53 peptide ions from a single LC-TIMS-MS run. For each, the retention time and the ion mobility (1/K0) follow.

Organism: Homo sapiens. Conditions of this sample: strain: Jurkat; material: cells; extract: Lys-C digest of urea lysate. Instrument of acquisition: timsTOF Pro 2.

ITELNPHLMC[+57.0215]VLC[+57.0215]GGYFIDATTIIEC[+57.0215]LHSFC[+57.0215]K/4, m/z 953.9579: 55.2 min, 1/K0 1.063
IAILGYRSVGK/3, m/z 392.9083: 28.9 min, 1/K0 0.718
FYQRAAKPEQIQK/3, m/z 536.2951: 16.9 min, 1/K0 0.800
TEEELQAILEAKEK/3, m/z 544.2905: 32.6 min, 1/K0 0.820
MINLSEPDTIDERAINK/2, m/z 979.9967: 31.3 min, 1/K0 1.165
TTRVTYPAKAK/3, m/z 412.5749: 14.0 min, 1/K0 0.710
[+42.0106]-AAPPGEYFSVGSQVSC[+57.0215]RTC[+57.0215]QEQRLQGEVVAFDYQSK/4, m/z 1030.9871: 39.3 min, 1/K0 1.138
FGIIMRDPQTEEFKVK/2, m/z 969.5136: 32.2 min, 1/K0 1.153
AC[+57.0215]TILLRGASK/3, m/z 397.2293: 23.0 min, 1/K0 0.708
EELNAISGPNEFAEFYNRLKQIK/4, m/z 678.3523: 43.3 min, 1/K0 0.905
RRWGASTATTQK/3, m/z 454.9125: 13.4 min, 1/K0 0.714
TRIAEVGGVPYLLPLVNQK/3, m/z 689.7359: 41.5 min, 1/K0 0.875
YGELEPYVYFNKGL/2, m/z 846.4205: 42.4 min, 1/K0 1.062
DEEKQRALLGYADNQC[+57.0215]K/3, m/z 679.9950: 23.9 min, 1/K0 0.851
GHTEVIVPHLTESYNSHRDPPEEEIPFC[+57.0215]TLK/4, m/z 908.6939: 33.4 min, 1/K0 0.997
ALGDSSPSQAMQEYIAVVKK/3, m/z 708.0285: 37.2 min, 1/K0 0.929
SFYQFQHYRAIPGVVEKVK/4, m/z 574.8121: 30.8 min, 1/K0 0.861
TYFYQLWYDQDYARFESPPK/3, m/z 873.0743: 42.9 min, 1/K0 1.029
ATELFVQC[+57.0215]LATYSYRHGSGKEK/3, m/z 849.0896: 32.4 min, 1/K0 1.054
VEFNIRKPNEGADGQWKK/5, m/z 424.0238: 23.9 min, 1/K0 0.749
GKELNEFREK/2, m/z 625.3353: 16.7 min, 1/K0 0.903
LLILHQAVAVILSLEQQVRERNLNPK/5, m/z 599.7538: 52.2 min, 1/K0 0.862
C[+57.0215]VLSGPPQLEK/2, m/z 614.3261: 28.7 min, 1/K0 0.898
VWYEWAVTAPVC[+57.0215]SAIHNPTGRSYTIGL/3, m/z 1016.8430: 45.5 min, 1/K0 1.046
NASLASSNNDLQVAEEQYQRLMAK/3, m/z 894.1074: 39.6 min, 1/K0 1.061
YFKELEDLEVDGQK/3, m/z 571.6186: 32.7 min, 1/K0 0.833
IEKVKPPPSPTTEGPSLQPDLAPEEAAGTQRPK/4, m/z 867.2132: 27.8 min, 1/K0 1.012
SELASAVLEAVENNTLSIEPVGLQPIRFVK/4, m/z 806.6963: 53.3 min, 1/K0 1.012
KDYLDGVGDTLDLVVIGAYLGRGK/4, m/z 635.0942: 48.8 min, 1/K0 0.876
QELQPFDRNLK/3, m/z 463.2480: 25.9 min, 1/K0 0.776
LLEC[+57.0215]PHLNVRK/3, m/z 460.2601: 23.2 min, 1/K0 0.744
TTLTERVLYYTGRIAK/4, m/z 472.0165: 35.4 min, 1/K0 0.759
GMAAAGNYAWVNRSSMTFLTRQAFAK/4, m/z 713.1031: 38.7 min, 1/K0 0.936
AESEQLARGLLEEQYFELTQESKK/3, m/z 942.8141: 38.6 min, 1/K0 1.107
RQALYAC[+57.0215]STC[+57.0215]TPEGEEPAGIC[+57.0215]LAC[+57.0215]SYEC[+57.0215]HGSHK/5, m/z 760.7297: 29.1 min, 1/K0 0.931
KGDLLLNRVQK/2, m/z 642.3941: 21.7 min, 1/K0 0.935
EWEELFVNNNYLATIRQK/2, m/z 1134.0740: 42.1 min, 1/K0 1.251
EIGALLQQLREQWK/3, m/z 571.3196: 43.0 min, 1/K0 0.775
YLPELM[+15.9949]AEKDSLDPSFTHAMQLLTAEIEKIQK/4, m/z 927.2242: 51.4 min, 1/K0 1.090
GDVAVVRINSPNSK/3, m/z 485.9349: 23.2 min, 1/K0 0.759
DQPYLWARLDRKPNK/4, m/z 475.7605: 28.3 min, 1/K0 0.721
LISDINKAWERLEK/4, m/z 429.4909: 33.4 min, 1/K0 0.733
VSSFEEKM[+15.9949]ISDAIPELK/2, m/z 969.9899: 34.5 min, 1/K0 1.186
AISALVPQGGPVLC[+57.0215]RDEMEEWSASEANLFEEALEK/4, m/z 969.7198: 50.4 min, 1/K0 1.114
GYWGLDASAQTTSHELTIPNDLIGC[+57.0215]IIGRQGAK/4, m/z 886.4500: 45.9 min, 1/K0 1.061
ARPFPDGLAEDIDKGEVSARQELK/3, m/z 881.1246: 34.0 min, 1/K0 1.067
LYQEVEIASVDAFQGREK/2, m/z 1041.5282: 34.5 min, 1/K0 1.256
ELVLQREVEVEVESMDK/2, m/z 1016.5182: 41.1 min, 1/K0 1.158
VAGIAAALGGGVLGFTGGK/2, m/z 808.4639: 44.2 min, 1/K0 1.122
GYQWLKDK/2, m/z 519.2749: 24.6 min, 1/K0 0.834
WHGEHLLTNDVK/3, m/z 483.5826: 23.1 min, 1/K0 0.814
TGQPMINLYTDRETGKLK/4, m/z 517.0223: 28.2 min, 1/K0 0.769
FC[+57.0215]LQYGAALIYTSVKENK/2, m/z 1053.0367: 41.0 min, 1/K0 1.271